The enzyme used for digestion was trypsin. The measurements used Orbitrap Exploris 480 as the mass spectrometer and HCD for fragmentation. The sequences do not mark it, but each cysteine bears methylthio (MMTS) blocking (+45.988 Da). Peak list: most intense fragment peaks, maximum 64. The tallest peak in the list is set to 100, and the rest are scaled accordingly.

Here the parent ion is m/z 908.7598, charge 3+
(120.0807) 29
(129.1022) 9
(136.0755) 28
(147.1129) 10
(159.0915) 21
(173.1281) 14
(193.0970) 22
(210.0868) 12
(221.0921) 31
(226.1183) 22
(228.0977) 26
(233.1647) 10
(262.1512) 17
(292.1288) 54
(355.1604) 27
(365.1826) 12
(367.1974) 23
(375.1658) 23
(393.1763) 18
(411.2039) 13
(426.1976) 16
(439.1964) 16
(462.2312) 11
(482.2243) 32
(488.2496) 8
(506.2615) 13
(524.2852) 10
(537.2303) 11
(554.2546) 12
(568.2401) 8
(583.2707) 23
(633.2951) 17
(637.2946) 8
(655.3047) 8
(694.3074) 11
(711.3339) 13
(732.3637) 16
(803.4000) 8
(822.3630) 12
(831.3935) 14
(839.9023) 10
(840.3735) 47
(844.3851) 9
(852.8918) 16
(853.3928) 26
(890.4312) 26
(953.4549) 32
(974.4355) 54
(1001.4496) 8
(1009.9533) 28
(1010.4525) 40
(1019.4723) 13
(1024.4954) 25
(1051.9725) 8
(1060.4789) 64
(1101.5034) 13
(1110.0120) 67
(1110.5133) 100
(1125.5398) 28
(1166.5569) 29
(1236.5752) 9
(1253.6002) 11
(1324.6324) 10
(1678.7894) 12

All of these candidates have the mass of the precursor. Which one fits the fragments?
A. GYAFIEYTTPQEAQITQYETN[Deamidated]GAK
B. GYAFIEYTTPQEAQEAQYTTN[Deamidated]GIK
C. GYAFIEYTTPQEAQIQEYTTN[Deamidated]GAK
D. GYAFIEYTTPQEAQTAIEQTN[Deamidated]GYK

Choose D, GYAFIEYTTPQEAQTAIEQTN[Deamidated]GYK. The number of matched b and y ions is 11 for A, 11 for B, 11 for C and 18 for D.

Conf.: confident
Fragment ions:
120.08 immonium F
129.10 y(1)-H2O
136.08 immonium Y
147.11 y(1)
193.10 a(2)
221.09 b(2)
292.13 b(3)
355.16 int(PQE)
367.20 y(3)
411.20 a(4)
426.20 int(PQEA)
439.20 b(4)
482.22 y(4)
554.25 int(PQEAQ)
583.27 y(5)
655.30 int(PQEAQT)
694.31 y(6)-NH3
711.33 y(6)
822.36 y(7)-H2O
831.39 y(15)-NH3 2+
839.90 y(15) 2+
840.37 y(7)
844.39 b(7)
890.43 y(16) 2+
953.45 y(8)
1024.50 y(9)
1125.54 y(10)
1236.58 y(11)-NH3
1253.60 y(11)
1324.63 y(12)
1678.79 y(15)